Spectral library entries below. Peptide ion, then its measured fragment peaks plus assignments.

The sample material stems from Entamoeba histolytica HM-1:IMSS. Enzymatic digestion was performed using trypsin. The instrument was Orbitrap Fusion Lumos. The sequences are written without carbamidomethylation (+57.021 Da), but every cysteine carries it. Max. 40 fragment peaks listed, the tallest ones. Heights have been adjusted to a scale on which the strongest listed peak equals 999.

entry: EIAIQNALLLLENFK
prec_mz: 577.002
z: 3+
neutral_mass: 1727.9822
mz_array: [157.134,167.055,197.129,199.181,215.139,221.084,225.124,227.176,239.095,242.150,243.109,243.133,279.134,281.051,285.010,294.181,299.062,314.146,314.171,355.070,373.081,381.250,391.198,400.984,405.178,408.224,415.036,418.995,427.226,498.268,519.256,537.265,650.350,669.356,722.383,723.374,740.392,763.433,876.518,989.603]
intensity_array: [40,62,46,82,141,196,33,68,217,33,32,49,65,43,171,57,231,41,32,999,36,34,35,43,35,100,103,98,47,33,52,137,246,48,88,65,95,243,197,60]
annotation: [null,null,null,null,"a2",null,"b2-H2O",null,null,null,null,"b2",null,null,null,"y2",null,"int(QNA)","b3",null,null,null,"y3-NH3",null,null,"y3",null,null,null,null,"y4-H2O","y4","y5","b6","b7-H2O",null,"b7","y6","y7","y8"]
P(correct): 99%

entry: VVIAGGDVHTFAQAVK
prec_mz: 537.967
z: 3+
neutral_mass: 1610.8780
mz_array: [157.133,171.149,185.128,185.165,187.144,199.144,213.160,244.213,246.181,272.172,299.062,300.062,300.203,301.058,301.114,312.228,317.218,434.262,442.243,451.248,491.777,492.731,500.782,516.314,606.315,615.317,641.831,650.835,663.381,707.378,764.429,785.354,848.397,856.393,901.488,961.482,984.452,1055.485,1168.573,1229.625]
intensity_array: [146,999,115,114,185,559,52,124,146,119,78,59,67,55,107,62,80,151,52,113,52,60,95,57,55,244,63,500,117,212,227,53,92,52,224,56,109,96,77,96]
annotation: ["int(IA-CO)","a2","int(IA)","int(VI-CO)",null,"b2","int(VI)",null,"y2",null,null,null,null,null,"int(AGGD)","b3","y3",null,"y8-H2O++","y8++","y9-H2O++",null,"y9++","y5","y12-H2O++","y12++","y13-H2O++","y13++","y6","y14++","y7",null,null,null,"y8",null,null,null,null,"y12"]
P(correct): 99%

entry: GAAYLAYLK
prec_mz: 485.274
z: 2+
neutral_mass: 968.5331
mz_array: [102.055,110.071,120.081,129.066,129.102,130.086,136.076,147.113,155.081,157.133,173.128,185.129,197.129,200.103,201.123,207.113,215.139,218.150,225.124,235.108,244.213,249.160,260.197,277.155,283.144,300.203,348.192,353.181,419.229,423.260,445.725,494.297,607.381,655.343,660.393,752.362,769.383,770.445,841.480,890.440]
intensity_array: [121,112,460,612,384,168,999,381,206,234,326,84,128,250,90,273,123,87,59,183,407,210,239,129,58,144,414,66,103,215,72,335,461,59,62,59,70,316,247,71]
annotation: [null,null,null,"b2","y1-H2O","y1-NH3","imm Y","y1",null,"int(LA-CO)",null,"int(LA)",null,"b3",null,"int(AY-CO)",null,null,null,"int(AY)",null,"int(YL-CO)","y2","int(YL)",null,null,"int(AYL)",null,"int(AAYL)","y3",null,"y4","y5",null,null,null,null,"y6","y7",null]
P(correct): 99%

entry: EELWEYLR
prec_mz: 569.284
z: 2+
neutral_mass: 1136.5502
mz_array: [120.081,130.065,136.076,141.102,157.108,158.092,159.092,170.060,175.119,187.087,195.076,201.123,213.087,231.098,233.165,241.082,244.213,259.092,271.176,272.176,288.203,300.171,300.203,316.129,372.176,375.184,434.240,451.266,531.278,540.245,541.328,561.374,562.296,580.309,738.488,749.362,766.387,851.570,879.471,982.667]
intensity_array: [192,43,132,86,45,60,626,70,346,67,99,57,125,310,57,194,77,383,66,82,127,83,60,68,44,138,49,394,73,88,50,240,87,854,58,43,999,97,454,62]
annotation: [null,null,"imm Y",null,"y1-H2O","y1-NH3","imm W",null,"y1",null,null,null,null,"a2",null,"b2-H2O",null,"b2","y2-NH3","int(LW-CO)","y2","int(LW)",null,"int(WE)","b3","y5-NH3++","y3-NH3","y3",null,"b4-H2O",null,null,"y4-H2O","y4",null,"y5-NH3","y5",null,"y6",null]
P(correct): 99%

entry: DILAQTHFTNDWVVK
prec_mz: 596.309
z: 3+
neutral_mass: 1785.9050
mz_array: [156.102,157.133,159.092,175.119,183.112,187.144,200.102,200.139,201.123,229.118,239.114,244.213,246.181,300.203,345.249,373.220,487.262,523.299,531.329,542.906,573.290,594.288,623.814,634.330,678.837,679.830,721.361,723.361,779.903,861.449,884.425,915.395,1008.513,1028.479,1101.477,1145.570,1200.546,1214.559,1246.621,1313.629]
intensity_array: [61,40,121,46,49,31,34,28,999,202,28,161,140,64,34,29,31,27,45,65,67,27,53,44,40,34,51,114,112,60,28,31,108,83,29,56,27,45,42,43]
annotation: [null,null,"imm W",null,null,null,"int(AQ)",null,"a2","b2","int(TH)",null,"y2",null,"y3",null,null,null,"y4",null,"y9++",null,"y10++",null,"y11-H2O++",null,null,"y12++","y13++","y7",null,null,"y8",null,null,"y9",null,null,"y10",null]
P(correct): 99%